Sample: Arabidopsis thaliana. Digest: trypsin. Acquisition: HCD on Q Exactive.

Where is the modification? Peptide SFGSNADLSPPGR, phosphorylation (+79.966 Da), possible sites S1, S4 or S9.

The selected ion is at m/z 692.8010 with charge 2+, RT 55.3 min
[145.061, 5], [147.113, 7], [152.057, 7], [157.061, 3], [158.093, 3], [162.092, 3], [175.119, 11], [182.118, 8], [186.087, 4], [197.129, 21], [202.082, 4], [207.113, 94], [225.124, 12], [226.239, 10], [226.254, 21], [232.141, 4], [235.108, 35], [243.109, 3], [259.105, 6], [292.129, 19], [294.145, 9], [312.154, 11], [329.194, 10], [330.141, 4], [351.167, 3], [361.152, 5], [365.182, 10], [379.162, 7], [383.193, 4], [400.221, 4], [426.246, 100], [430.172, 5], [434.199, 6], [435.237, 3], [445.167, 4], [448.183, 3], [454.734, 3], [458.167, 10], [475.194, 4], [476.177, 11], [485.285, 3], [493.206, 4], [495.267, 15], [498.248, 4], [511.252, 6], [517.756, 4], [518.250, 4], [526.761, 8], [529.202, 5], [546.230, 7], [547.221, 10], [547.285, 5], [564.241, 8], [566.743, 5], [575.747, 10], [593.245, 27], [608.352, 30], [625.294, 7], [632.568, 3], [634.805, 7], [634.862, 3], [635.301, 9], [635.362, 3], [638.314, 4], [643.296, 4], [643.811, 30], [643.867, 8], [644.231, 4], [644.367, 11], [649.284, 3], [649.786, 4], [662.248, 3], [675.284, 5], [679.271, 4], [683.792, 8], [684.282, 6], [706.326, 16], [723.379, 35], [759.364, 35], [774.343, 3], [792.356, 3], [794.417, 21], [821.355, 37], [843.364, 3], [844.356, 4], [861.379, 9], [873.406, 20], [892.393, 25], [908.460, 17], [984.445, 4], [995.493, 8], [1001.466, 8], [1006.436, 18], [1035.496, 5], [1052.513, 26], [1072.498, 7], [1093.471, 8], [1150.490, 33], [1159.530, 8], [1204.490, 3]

The residue carrying it is S9: SFGSNADLS[+79.9663]PPGR. Judged by y5 at 593.245, y7 at 821.355 and y8 at 892.393, the fit is to S9 and not to S4. A modification at S9 accounts for b2 at 235.108, y7 at 821.355 and y11 at 1150.490, whereas one at S1 does not.

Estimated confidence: 99%
Fragment ions:
m/z 145.061: int(GS)
m/z 158.093: y1-17
m/z 175.119: y1
m/z 186.087: int(NA)
m/z 202.082: int(SN)
m/z 207.113: a2
m/z 232.141: y2
m/z 235.108: b2
m/z 259.105: int(GSN)
m/z 292.129: b3
m/z 329.194: y3
m/z 330.141: int(GSNA)
m/z 351.167: a4
m/z 361.152: b4-18
m/z 379.162: b4
m/z 426.246: y4
m/z 454.734: y9-98^2+
m/z 475.194: b5-18
m/z 476.177: b5-17
m/z 493.206: b5
m/z 495.267: y5-98
m/z 498.248: y10-98^2+
m/z 526.761: y11-98^2+
m/z 546.230: b6-18
m/z 547.221: b6-17
m/z 564.241: b6
m/z 566.743: y11-18^2+
m/z 575.747: y11^2+
m/z 593.245: y5
m/z 608.352: y6-98
m/z 643.811: p-98^2+
m/z 649.284: y12^2+
m/z 649.786: y12^2+ isotope
m/z 662.248: b7-17
m/z 679.271: b7
m/z 683.792: p-18^2+
m/z 684.282: p-17^2+
m/z 706.326: y6
m/z 723.379: y7-98
m/z 774.343: b8-18
m/z 792.356: b8
m/z 794.417: y8-98
m/z 821.355: y7
m/z 861.379: b9-98
m/z 892.393: y8
m/z 908.460: y9-98
m/z 995.493: y10-98
m/z 1006.436: y9
m/z 1052.513: y11-98
m/z 1093.471: y10
m/z 1150.490: y11